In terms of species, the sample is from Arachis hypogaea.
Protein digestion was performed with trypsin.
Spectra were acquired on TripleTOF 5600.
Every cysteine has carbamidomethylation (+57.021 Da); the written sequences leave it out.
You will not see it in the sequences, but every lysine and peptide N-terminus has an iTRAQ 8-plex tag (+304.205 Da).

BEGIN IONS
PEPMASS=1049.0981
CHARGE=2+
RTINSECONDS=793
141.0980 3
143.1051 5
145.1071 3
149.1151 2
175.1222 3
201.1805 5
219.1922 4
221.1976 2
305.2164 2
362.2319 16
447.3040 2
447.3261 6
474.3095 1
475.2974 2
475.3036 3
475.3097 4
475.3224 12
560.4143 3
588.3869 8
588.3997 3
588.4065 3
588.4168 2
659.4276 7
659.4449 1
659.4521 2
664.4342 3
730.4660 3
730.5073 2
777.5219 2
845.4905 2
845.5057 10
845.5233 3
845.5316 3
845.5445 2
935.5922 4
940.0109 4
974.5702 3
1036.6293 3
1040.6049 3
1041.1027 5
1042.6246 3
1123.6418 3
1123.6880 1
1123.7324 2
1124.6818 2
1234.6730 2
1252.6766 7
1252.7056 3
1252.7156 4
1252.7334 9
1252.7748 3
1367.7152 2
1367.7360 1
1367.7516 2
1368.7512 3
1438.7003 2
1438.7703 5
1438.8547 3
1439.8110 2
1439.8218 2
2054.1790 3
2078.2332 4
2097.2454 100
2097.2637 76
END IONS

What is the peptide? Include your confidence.
GILAADESTGTIGKR (0.99)

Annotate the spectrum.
{"y1": 175.12, "tag ion": 305.22, "b1": 362.23, "a2": 447.33, "b2": 475.32, "a3": 560.41, "b3": 588.40, "b4": 659.44, "y3": 664.43, "b5": 730.47, "y4": 777.52, "b6": 845.51, "y6": 935.59, "b7": 974.57, "y7": 1036.63, "parent-NH3^2": 1040.60, "parent-NH3^2 13C": 1041.10, "y8": 1123.69, "y9-H2O": 1234.67, "y9": 1252.72, "y10": 1367.74, "y11": 1438.77}

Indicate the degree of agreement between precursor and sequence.
The calculated m/z comes out at 1049.1098, for an error of -11.2 ppm.